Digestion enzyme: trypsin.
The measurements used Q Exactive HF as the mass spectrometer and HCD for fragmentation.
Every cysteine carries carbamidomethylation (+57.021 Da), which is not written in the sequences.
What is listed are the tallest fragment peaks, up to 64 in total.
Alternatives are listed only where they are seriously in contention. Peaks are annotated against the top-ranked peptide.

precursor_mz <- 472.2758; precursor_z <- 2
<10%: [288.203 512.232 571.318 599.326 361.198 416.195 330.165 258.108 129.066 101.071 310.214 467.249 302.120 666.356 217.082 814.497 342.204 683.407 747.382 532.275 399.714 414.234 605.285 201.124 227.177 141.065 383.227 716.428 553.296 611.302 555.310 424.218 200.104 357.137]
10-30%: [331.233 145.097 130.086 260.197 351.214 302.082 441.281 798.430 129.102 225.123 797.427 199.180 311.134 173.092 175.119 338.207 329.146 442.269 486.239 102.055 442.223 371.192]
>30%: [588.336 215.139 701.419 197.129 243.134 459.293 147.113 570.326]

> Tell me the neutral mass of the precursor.
First m/z − 1.00728, then × 2: 942.537 Da.

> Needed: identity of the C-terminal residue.
K, that is, lysine.

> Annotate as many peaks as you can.
101.07 -> immonium Q | 102.06 -> a1 | 129.10 -> y1-H2O | 130.09 -> y1-NH3 | 147.11 -> y1 | 199.18 -> int(LL-CO) | 200.10 -> int(QA) | 215.14 -> a2 | 225.12 -> b2-H2O | 227.18 -> int(LL) | 243.13 -> b2 | 258.11 -> int(EQ) | 260.20 -> y2 | 311.13 -> int(EQA-H2O) | 329.15 -> int(EQA) | 331.23 -> y3 | 338.21 -> b3-H2O | 342.20 -> y6-H2O^2+ | 351.21 -> y6^2+ | 371.19 -> int(LEQ) | 441.28 -> y4-H2O | 442.27 -> y4-NH3 | 459.29 -> y4 | 467.25 -> b4-H2O | 570.33 -> y5-H2O | 588.34 -> y5 | 683.41 -> y6-H2O | 701.42 -> y6 | 814.50 -> y7

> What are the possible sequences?
ELLEQALK, very high, 99%

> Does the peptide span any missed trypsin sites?
Missed cleavages: none.

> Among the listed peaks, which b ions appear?
b2.